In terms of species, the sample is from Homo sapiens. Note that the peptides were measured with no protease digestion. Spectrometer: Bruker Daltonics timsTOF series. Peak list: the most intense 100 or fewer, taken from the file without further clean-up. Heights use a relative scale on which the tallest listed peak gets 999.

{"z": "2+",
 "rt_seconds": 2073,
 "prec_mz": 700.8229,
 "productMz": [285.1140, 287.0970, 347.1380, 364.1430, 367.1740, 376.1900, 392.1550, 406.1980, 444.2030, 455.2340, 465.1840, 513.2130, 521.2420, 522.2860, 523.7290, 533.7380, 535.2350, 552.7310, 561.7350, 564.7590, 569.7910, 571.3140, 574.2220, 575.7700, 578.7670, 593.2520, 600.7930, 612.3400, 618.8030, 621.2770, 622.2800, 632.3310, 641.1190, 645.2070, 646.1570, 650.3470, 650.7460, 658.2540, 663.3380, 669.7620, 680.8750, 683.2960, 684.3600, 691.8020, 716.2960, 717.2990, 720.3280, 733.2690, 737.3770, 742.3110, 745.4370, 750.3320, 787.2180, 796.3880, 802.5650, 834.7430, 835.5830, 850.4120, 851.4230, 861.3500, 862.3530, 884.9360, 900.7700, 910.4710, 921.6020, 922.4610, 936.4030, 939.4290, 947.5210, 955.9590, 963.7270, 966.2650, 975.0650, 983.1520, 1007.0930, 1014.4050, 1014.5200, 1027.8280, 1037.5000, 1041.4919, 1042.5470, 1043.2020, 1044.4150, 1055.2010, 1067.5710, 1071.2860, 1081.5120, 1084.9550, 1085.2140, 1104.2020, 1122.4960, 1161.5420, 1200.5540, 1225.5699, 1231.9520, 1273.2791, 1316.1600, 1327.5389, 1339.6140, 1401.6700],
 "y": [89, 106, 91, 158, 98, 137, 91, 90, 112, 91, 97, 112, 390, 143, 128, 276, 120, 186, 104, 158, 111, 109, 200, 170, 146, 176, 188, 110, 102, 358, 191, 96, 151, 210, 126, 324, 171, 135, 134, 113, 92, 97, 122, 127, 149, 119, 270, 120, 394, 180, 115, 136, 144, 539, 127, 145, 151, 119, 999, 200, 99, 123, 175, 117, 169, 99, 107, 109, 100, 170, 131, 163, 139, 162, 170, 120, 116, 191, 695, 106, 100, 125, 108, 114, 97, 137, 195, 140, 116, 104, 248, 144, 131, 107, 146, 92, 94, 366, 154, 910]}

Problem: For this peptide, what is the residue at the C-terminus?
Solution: That is leucine or isoleucine (L/I).

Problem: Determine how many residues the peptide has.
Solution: 11 amino acid residues.

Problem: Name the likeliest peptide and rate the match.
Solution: AEYWNSQKDFL (0.99)

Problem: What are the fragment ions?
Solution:
| m/z | ion |
|---|---|
| 364.1430 | b3 |
| 376.1900 | y3-18 |
| 522.2860 | y4 |
| 552.7310 | b9-18(2+) |
| 561.7350 | b9(2+) |
| 600.7930 | y9(2+) |
| 632.3310 | y5-18 |
| 650.3470 | y5 |
| 691.8020 | p-18(2+) |
| 720.3280 | y6-17 |
| 733.2690 | b6-18 |
| 737.3770 | y6 |
| 851.4230 | y7 |
| 861.3500 | b7-18 |
| 862.3530 | b7-18+i |
| 1037.5000 | y8 |
| 1122.4960 | b9 |
| 1200.5540 | y9 |